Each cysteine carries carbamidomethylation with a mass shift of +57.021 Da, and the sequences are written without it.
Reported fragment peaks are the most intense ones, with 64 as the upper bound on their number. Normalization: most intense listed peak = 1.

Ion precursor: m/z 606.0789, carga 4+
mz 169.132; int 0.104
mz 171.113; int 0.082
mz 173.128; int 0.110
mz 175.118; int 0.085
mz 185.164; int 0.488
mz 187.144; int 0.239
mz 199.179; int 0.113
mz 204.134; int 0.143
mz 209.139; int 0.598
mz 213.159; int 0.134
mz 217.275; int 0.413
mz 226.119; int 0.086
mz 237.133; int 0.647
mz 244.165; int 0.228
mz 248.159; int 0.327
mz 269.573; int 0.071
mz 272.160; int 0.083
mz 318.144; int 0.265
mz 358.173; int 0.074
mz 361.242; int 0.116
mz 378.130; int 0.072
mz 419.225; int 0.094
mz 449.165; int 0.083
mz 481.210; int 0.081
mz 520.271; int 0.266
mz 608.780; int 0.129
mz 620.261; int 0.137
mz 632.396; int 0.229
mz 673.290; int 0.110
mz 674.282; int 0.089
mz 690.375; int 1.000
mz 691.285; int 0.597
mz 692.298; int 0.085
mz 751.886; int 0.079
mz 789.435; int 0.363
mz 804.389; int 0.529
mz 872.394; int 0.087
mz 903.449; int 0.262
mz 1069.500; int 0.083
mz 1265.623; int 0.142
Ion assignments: [(204.134, "y2"), (209.139, "a2"), (237.133, "b2"), (272.160, "internal-GLT"), (419.225, "y4"), (520.271, "y5"), (690.375, "y7"), (751.886, "b14-17(2+)"), (789.435, "y8")]
Sequence: HVPNADKVIDESLTLVGLTNTGK (highly likely, 90%)
PTMs: none | Monoisotopic mass: 2420.2911 Da | Precursor error: -1.9 ppm | Explained intensity: 37% | Backbone bonds with an ion: 6 of 22 | Measured neutral mass: 2420.286 Da

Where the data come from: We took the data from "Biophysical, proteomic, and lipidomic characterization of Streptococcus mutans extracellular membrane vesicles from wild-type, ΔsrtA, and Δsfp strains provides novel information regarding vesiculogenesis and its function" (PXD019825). The specimen is from Streptococcus mutans serotype C. Sample details: material: cytoplasmic membrane; medium: Terleckyj defined medium; genotype: srtA deletion. Enzymatic digestion was performed using trypsin. Acquired on Q Exactive HF.